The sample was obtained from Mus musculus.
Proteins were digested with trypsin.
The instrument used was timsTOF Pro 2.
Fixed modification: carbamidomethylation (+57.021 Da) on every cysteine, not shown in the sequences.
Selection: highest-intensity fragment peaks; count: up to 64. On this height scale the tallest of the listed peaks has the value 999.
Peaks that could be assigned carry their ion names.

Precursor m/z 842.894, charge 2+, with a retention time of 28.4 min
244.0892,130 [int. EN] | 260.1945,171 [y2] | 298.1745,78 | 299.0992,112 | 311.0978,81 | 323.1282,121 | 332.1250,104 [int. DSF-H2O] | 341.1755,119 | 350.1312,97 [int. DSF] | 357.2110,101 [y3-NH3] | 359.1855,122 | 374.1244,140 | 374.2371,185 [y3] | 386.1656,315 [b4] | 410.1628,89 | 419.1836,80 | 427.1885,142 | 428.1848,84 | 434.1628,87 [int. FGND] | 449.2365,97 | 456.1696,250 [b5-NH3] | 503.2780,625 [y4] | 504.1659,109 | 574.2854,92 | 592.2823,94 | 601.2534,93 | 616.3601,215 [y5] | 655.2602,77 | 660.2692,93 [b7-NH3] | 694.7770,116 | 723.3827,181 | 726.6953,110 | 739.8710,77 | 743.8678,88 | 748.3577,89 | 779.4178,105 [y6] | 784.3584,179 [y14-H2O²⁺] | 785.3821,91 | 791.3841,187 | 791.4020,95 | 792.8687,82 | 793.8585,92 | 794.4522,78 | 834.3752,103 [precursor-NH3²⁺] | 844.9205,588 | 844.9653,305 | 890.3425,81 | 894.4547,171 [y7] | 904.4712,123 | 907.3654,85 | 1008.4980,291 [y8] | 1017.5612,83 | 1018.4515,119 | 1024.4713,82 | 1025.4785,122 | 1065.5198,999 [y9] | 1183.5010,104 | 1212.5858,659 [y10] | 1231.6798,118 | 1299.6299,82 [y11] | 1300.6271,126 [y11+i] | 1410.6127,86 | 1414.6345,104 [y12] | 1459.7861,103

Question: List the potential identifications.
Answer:
1. VGNDSFGNDYIENLK (prob. 99%)

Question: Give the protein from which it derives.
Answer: Ribokinase (Rbks, Q8R1Q9), residues 76 to 90.

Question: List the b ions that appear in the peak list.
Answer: b4.

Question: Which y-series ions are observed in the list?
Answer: y2, y3, y4, y5, y6, y7, y8, y9, y10, y11 and y12.